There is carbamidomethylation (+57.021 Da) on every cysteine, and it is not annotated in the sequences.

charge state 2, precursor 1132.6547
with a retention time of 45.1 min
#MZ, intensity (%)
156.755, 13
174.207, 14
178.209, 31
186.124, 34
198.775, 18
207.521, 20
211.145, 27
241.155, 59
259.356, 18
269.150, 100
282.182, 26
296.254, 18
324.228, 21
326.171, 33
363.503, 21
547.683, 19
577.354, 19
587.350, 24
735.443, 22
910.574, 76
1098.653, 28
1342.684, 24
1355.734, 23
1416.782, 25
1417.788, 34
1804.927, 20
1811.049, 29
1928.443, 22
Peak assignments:
587.350	y5
910.574	y8 +PII
1098.653	y10 +ST
1416.782	y13 +GNF
1811.049	y17
269.150	b2 +[Delta:H(2)C(2)]-IE
326.171	b3 +G
735.443	b7
241.155	a2
186.124	internal GK
211.145	internal PL
282.182	internal PLA
324.228	internal PII
1417.788	y13 M+1
Best match: [Delta:H(2)C(2)]-IEGKPLALGNFSTPIILNNVK
Confidence: long shot
Neutral mass: 2263.295 Da

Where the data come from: Origin (species): Flavobacterium johnsoniae UW101. Proteins were subjected to digestion with trypsin. For these measurements the instrument was Orbitrap Fusion Lumos.